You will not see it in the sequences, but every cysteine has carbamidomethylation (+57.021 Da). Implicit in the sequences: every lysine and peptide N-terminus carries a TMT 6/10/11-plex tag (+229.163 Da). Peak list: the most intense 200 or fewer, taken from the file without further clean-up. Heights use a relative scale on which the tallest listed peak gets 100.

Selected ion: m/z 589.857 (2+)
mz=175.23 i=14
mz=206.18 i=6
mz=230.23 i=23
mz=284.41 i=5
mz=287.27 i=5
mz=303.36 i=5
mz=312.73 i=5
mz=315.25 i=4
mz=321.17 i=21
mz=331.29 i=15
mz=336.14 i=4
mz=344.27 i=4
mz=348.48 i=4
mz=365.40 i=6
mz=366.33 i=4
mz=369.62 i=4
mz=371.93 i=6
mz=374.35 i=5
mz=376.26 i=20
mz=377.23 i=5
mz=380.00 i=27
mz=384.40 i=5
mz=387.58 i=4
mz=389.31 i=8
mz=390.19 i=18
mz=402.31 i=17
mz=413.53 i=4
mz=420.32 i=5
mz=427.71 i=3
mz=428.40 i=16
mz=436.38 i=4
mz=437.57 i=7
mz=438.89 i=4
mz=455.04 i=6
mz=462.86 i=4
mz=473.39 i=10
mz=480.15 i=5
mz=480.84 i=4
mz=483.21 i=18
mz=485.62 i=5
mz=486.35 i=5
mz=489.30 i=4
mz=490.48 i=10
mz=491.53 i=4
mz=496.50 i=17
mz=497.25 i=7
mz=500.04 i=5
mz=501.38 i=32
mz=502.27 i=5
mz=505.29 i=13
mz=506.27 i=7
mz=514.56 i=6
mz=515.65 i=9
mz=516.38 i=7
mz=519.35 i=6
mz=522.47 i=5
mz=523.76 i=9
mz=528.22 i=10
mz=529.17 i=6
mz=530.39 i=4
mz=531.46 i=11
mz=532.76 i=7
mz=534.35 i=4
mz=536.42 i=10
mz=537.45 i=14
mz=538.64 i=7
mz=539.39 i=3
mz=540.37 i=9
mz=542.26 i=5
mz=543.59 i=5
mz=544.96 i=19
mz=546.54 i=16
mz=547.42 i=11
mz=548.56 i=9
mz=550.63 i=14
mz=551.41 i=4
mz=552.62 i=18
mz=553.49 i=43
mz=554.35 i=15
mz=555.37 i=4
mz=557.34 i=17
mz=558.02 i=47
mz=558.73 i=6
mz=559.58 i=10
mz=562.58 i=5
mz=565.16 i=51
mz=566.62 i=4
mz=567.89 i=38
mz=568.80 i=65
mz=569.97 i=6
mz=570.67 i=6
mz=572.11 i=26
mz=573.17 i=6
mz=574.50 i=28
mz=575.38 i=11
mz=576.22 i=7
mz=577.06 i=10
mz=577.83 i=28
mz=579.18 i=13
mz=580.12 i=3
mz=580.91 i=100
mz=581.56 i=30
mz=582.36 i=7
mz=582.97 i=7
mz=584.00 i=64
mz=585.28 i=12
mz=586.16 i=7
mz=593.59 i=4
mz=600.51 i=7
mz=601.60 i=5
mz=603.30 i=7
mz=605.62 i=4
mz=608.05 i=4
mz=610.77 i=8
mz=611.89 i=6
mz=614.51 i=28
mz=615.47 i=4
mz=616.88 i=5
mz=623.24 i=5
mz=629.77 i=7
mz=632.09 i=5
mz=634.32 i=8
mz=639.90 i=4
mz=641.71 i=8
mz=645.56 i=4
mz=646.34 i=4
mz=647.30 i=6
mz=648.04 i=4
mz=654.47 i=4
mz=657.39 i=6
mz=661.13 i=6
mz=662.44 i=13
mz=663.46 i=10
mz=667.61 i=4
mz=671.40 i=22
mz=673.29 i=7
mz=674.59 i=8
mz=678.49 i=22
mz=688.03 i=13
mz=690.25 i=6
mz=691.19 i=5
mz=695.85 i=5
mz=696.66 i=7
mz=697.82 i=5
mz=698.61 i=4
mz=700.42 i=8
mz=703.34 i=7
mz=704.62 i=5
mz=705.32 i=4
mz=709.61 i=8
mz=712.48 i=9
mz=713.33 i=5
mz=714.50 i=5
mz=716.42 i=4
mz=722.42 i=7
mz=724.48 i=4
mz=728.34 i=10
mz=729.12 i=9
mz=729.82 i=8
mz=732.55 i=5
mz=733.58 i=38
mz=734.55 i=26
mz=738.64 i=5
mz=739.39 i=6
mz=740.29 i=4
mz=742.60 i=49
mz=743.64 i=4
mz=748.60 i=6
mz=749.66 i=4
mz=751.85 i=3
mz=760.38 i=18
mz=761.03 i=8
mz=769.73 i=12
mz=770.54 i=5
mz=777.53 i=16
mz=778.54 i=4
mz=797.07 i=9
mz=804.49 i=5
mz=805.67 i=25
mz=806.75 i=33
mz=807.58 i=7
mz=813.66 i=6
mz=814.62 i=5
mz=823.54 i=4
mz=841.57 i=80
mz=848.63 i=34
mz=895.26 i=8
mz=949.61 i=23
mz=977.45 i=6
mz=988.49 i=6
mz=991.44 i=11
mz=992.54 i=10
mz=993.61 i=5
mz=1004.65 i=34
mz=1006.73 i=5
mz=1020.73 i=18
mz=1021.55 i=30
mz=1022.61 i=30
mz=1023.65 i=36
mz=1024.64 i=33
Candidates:
#1 TAVIGAVYR	99%
Calculated monoisotopic mass: 1177.7022 Da; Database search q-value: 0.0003; Protein: Multidrug resistance-associated protein 1 (ABCC1, P33527); Position in protein: 397-405; Measured neutral mass: 1177.699 Da
Peak annotations:
175.23: y_1
321.17: y_2-NH3
331.29: b_1
374.35: a_2
389.31: y_7 2+
402.31: b_2
473.39: a_3
483.21: b_3-H2O
501.38: b_3
502.27: b_3 M+1
565.16: y_5
580.91: parent-H2O 2+
614.51: b_4
615.47: b_4 M+1
671.40: b_5
678.49: y_6
742.60: b_6
743.64: b_6 M+1
777.53: y_7
778.54: y_7 M+1
841.57: b_7
848.63: y_8
1004.65: b_8

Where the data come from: Biological source: Homo sapiens. Enzyme: trypsin. Mass spectrometer Orbitrap Fusion Lumos, fragmentation CID. Low-resolution MS/MS; allow 0.5 m/z on fragment masses.